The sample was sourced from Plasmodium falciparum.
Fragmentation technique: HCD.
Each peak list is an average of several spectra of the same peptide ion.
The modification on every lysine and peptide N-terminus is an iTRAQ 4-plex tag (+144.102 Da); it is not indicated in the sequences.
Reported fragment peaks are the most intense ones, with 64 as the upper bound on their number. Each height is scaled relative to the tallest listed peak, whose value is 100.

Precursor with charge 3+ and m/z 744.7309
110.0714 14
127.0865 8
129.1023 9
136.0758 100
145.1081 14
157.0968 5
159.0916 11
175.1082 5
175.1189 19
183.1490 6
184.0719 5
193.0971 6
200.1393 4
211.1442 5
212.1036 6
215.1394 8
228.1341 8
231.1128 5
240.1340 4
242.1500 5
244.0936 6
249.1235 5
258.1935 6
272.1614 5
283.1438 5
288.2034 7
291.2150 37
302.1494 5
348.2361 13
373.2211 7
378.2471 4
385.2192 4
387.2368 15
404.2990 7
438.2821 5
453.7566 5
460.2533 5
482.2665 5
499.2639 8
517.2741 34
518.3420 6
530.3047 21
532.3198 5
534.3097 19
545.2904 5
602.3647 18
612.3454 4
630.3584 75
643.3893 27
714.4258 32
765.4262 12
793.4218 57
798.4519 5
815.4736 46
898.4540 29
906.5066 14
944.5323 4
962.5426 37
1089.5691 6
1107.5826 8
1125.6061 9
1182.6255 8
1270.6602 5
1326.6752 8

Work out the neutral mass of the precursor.
Mass (neutral) 2231.171 Da, computed as (m/z − 1.00728) × 3.

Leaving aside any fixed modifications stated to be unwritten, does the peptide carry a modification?
No modification to report.

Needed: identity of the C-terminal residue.
Arginine, symbol R.

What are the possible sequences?
1) IDSGLYLGSGYFTAIQNLR [0.99]

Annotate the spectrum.
136.0758	immonium Y
630.3584	b5
793.4218	b6
815.4736	y7
962.5426	y8
517.2741	b4
714.4258	y6
643.3893	y5
530.3047	y4
175.1189	y1
602.3647	a5
145.1081	whole tag
906.5066	b7
765.4262	a6
1125.6061	y9
1182.6255	y10
1326.6752	y12
228.1341	int NL
499.2639	b4-H2O
1107.5826	b10
288.2034	y2
373.2211	b2
1089.5691	b10-H2O
258.1935	b1
231.1128	int FT-H2O
242.1500	int IQ
798.4519	y7-NH3
249.1235	int FT
460.2533	b3
944.5323	y8-H2O
200.1393	int NL-CO
385.2192	y3-NH3
612.3454	b5-H2O